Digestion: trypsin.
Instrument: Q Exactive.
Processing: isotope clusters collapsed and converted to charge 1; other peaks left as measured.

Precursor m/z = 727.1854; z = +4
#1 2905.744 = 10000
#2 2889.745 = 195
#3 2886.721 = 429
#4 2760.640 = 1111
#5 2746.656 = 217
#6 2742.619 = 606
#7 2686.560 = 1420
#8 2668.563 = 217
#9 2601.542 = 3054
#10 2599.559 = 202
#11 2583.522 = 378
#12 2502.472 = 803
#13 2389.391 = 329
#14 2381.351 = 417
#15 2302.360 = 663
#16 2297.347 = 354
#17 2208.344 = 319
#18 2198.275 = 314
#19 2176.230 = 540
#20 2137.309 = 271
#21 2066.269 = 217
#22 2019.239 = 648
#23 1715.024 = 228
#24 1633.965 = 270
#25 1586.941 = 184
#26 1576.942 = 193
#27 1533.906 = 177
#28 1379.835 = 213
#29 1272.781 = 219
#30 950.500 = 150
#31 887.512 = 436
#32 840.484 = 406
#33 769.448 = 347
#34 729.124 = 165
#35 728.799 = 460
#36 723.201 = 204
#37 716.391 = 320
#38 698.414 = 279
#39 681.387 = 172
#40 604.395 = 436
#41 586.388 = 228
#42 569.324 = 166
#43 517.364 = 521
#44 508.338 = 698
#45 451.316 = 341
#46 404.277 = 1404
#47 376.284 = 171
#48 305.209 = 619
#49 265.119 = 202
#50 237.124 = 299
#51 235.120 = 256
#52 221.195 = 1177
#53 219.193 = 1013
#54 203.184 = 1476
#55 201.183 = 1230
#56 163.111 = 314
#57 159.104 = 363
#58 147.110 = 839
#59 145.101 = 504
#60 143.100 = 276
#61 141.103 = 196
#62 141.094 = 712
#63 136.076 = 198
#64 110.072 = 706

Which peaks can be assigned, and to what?
- y1 +K[+304.2054], 451.316
- y2 +G, 508.338
- y3 +W[+3.9949], 698.414
- y4 +A, 769.448
- y5 +A, 840.484
- y6 +K[+304.2054], 1272.781
- y9 +TNV, 1586.941
- y10 +K[+304.2054], 2019.239
- y13 +PAD, 2302.360
- y14 +S, 2389.391
- y15 +L, 2502.472
- b1 +[+304.2054]-V, 404.277
- b2 +L, 517.364
- b3 +S, 604.395
- b6 +PAD, 887.512
- b10, 1633.965
- b11 +K[+304.2054], 2066.269
- b12 +A, 2137.309
- b13 +A, 2208.344
- y3-NH3, 681.387
- b3-H2O, 586.388
- a1, 376.284
- precursor, 2905.744
- whole tag, 305.209

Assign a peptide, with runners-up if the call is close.
1) [+304.2054]-VLSPADK[+304.2054]TNVK[+304.2054]AAW[+3.9949]GK[+304.2054] 0.90

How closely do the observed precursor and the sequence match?
theoretical_mz=727.1941; error=-11.9 ppm.

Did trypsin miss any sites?
2 missed: after K7 and K11.

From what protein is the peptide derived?
Hemoglobin subunit alpha (HBA1, P69905), residues 2 to 17.

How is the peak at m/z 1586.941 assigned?
The m/z 1586.941 peak is y9, meaning the last 9 residues (TNVKAAWGK), charge 1+.